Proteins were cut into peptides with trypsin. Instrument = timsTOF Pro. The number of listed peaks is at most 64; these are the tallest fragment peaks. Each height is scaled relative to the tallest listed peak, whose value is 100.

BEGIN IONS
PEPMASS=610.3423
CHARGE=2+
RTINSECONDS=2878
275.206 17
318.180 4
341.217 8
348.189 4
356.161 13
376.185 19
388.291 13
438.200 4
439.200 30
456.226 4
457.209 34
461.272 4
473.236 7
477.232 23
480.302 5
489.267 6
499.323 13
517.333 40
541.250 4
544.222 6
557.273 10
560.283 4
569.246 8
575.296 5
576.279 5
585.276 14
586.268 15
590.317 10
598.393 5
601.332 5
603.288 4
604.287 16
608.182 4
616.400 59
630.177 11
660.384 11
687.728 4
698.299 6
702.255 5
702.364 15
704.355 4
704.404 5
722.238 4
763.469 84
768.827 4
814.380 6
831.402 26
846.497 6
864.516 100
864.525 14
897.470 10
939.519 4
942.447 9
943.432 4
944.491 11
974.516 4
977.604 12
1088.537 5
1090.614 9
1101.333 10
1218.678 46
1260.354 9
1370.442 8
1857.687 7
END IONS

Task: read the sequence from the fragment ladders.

Precursor: m/z 610.3423; charge: 2+; neutral mass: 1218.670 Da.

Take water plus a proton (19.018) as the start and read the y series from the C-terminus:
y2 275.206: +256.188 = tentatively K + K
y3 388.291: +113.085 = L/I
y4 517.333: +129.042 = E
y5 616.400: +99.067 = V
y6 763.469: +147.069 = F
y7 864.516: +101.047 = T
y8 977.604: +113.088 = L/I
From the end of the y ladder to the whole peptide (MH+): 242.07 = a gap, not read here

The b-ion series, read from the N-terminus, with a start of 1.007 (one proton):
b 356.161: +355.154 = a gap, not read here
b 457.209: +101.048 = T

So far the sequence reads <242.07>LTFVEL<256.188>, with masses in place of the unread parts. Leu and Ile weigh the same, so both are written L.

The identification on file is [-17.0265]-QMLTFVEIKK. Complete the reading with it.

242.07 Da is [-17.0265]-QM, whose residues add up to 242.073.
256.188 Da is KK, whose residues add up to 256.190.
The peptide's calculated mass is 1218.668 Da.

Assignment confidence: very high, 99%
Explained peaks:
m/z 864.52: y7
m/z 763.47: y6
m/z 616.40: y5
m/z 517.33: y4
m/z 457.21: b4
m/z 439.20: b4-H2O
m/z 477.23: internal TFVE
m/z 376.19: internal FVE
m/z 275.21: y2
m/z 586.27: b5-H2O
m/z 499.32: y4-H2O
m/z 356.16: b3
m/z 388.29: y3
m/z 977.60: y8
m/z 489.27: internal FVEI
m/z 814.38: b7-H2O
m/z 598.39: y5-H2O
m/z 601.33: precursor-H2O++
m/z 480.30: y8-H2O++
m/z 348.19: internal TFV
m/z 461.27: internal LTFV